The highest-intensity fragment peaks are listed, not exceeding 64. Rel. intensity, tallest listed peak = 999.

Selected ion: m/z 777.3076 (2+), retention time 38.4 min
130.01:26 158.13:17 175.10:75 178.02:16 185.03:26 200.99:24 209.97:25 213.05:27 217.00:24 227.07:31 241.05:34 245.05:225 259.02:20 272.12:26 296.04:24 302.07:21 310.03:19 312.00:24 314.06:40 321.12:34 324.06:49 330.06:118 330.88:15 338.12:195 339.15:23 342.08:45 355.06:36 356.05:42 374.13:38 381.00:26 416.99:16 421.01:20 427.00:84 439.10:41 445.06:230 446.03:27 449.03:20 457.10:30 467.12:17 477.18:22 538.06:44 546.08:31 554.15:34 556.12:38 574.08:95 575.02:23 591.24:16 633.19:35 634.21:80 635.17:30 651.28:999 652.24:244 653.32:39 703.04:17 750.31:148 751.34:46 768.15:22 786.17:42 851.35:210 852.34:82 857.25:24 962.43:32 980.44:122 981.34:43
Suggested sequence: C(pyrocam)GEDEETVPSEYR (prob. 75%)
Measured neutral mass: 1552.601 Da
Interpreted peaks:
mz,ion
175.10,y1+
338.12,y2+
467.12,y3+
554.15,y4+
651.28,y5+
750.31,y6+
851.35,y7+
980.44,y8+
200.99,b2+
330.06,b3+
445.06,b4+
574.08,b5+
321.12,y2-NH3+
633.19,y5-H2O+
634.21,y5-NH3+
962.43,y8-H2O+
312.00,b3-H2O+
427.00,b4-H2O+
556.12,b5-H2O+
786.17,b7-H2O+
302.07,a3+
546.08,a5+
446.03,b4+ M+1
575.02,b5+ M+1
635.17,y5-NH3+ M+1
652.24,y5+ M+1
751.34,y6+ M+1
852.34,y7+ M+1
981.34,y8+ M+1

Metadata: The enzyme used for digestion was trypsin. Ion dissociation was performed by HCD. Low-resolution MS/MS; allow 0.5 m/z on fragment masses.